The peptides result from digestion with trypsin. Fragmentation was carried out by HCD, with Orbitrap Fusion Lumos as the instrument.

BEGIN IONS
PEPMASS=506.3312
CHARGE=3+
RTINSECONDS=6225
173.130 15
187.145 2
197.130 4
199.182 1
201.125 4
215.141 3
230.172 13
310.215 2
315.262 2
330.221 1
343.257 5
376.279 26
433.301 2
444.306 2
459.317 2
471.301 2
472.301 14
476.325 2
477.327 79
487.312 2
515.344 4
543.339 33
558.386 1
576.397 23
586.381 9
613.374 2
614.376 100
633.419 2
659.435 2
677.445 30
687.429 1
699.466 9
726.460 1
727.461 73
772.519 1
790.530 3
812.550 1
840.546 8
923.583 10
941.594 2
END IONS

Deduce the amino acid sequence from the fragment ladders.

Neutral mass 1515.972 Da (precursor m/z 506.3312, 3+).

y series, C-terminal end first, starting from the mass of water plus a proton (19.018):
y1 376.279: +357.261 = K(+229.16)
y2 477.327: +101.048 = T
y3 576.397: +99.070 = V
y4 677.445: +101.048 = T
y5 790.530: +113.085 = L/I
What remains between the final y ion and the whole peptide (MH+)? 726.45 = a gap, not read here

b series, read from the N-terminus, starting from a proton (1.007):
b1 343.257: +342.250 = L/I with the terminal +229.16
b2 472.301: +129.044 = E
b3 543.339: +71.038 = A
b4 614.376: +71.037 = A
b5 727.461: +113.085 = L/I
b6 840.546: +113.085 = L/I
b7 941.594: +101.048 = T
From the end of the b ladder to the whole peptide (MH+, less water): 557.37 = a gap, not read here

The match is [+229.1629]-LEAALITVTK[+229.1629] (calculated mass 1515.964 Da). Telling L from I takes more than these masses.

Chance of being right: 99%
Peak assignments: TV-28 internal at 173.130 | IT-28 internal at 187.145 | IT-18 internal at 197.130 | TV internal at 201.125 | IT internal at 215.141 | intact tag at 230.172 | a1 at 315.262 | y4-18^2 at 330.221 | b1 at 343.257 | y1 at 376.279 | a2 at 444.306 | y2-18 at 459.317 | b2 at 472.301 | y2 at 477.327 | a3 at 515.344 | b3 at 543.339 | y3-18 at 558.386 | y3 at 576.397 | a4 at 586.381 | b4 at 614.376 | y4-18 at 659.435 | y4 at 677.445 | a5 at 699.466 | b5 at 727.461 | y5-18 at 772.519 | y5 at 790.530 | a6 at 812.550 | b6 at 840.546 | b7-18 at 923.583 | b7 at 941.594